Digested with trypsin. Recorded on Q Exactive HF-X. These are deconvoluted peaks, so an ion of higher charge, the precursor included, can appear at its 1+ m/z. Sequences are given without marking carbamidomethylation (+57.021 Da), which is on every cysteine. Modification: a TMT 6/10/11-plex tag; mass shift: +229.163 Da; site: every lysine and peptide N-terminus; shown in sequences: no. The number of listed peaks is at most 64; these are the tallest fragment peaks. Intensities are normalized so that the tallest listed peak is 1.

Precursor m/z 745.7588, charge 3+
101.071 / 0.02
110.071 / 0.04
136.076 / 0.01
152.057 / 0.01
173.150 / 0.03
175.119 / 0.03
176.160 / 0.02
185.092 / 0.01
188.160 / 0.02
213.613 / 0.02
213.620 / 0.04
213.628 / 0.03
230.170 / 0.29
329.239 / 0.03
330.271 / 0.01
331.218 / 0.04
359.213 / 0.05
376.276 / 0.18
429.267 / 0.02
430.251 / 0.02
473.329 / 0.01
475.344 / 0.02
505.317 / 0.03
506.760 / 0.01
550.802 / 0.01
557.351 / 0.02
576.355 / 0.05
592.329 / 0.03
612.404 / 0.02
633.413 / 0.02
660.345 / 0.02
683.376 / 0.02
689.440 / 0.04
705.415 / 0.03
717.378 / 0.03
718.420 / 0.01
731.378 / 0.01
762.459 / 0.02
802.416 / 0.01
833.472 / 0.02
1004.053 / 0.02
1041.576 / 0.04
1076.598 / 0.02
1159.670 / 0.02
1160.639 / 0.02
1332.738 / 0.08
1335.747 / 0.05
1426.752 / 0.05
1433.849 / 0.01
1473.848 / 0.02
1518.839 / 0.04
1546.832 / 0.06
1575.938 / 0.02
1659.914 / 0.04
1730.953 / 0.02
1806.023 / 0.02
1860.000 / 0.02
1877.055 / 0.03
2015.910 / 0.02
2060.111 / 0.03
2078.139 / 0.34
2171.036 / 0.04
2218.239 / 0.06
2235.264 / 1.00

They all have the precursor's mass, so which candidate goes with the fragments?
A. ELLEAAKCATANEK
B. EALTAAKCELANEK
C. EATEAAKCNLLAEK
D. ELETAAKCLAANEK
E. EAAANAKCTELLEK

The peptide is EATEAAKCNLLAEK (C).

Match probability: 0.99
Marked peaks:
m/z 2235.26: p
m/z 230.17: cleaved tag
m/z 376.28: y1
m/z 1546.83: b10
m/z 576.36: y3
m/z 359.21: b1
m/z 331.22: a1
m/z 1659.91: b11
m/z 1518.84: a10
m/z 689.44: y4
m/z 1877.06: y13
m/z 717.38: b9²⁺
m/z 505.32: y2
m/z 1860.00: b13
m/z 1730.95: b12
m/z 1076.60: y7
m/z 1575.94: y10
m/z 660.35: b4
m/z 1159.67: b7
m/z 430.25: b2
m/z 1806.02: y12
m/z 1433.85: y8
m/z 802.42: b6
m/z 731.38: b5